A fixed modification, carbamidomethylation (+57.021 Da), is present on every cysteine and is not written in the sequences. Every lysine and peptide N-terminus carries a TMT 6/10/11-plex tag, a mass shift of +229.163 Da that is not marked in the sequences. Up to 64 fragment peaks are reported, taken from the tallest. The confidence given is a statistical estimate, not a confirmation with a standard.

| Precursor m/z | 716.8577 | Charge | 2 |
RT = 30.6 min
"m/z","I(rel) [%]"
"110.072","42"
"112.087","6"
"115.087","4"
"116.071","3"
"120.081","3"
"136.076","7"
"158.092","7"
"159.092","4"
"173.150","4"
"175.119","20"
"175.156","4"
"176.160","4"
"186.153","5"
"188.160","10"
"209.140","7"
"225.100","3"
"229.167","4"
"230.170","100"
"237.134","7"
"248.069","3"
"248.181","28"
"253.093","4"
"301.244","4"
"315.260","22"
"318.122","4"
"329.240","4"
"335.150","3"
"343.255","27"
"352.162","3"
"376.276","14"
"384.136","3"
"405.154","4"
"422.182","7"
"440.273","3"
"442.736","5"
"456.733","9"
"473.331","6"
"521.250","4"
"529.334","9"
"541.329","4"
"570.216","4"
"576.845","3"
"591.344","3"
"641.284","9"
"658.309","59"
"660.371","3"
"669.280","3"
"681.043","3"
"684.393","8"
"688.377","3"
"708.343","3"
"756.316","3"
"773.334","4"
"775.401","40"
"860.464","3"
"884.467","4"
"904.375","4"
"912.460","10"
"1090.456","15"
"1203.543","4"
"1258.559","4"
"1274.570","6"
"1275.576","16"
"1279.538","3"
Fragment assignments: [(175.119, "y1"), (335.150, "y2"), (422.182, "y3"), (521.250, "y4"), (658.309, "y5"), (773.334, "y6"), (904.375, "y7"), (1090.456, "y8"), (343.255, "b1"), (529.334, "b2"), (660.371, "b3"), (775.401, "b4"), (912.460, "b5"), (456.733, "b5++"), (158.092, "y1-NH3"), (318.122, "y2-NH3"), (405.154, "y3-NH3"), (641.284, "y5-NH3"), (756.316, "y6-NH3"), (315.260, "a1"), (884.467, "a5"), (708.343, "p-NH3++"), (209.140, "internal HV-CO"), (225.100, "internal DH-CO"), (237.134, "internal HV"), (248.069, "internal SC"), (253.093, "internal DH"), (352.162, "internal DHV"), (384.136, "internal MDH"), (570.216, "internal WMDH"), (110.072, "immonium H"), (112.087, "immonium R-NH3"), (159.092, "immonium W"), (230.170, "tag ion")]
ID: IWMDHVSCR - 99%
Mods: only the fixed ones | Formula: C59[13C]4H98N17[15N]O16S2 | Monoisotopic mass: 1431.6954 Da | Error: +3.8 ppm | Bond coverage: 8 of 8 | Taxon: Homo sapiens | Order not shown by the fragments: none

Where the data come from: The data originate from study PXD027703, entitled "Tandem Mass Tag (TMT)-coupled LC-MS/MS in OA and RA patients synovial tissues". Material from Homo sapiens was analysed. Recorded for this sample: run type: fraction series; material: synovial tissue; mixed groups: rheumatoid arthritis pools and osteoarthritis pools; extract: high pH reversed-phase peptide fraction. Digest: trypsin. MS/MS on Q Exactive, fragmentation by HCD.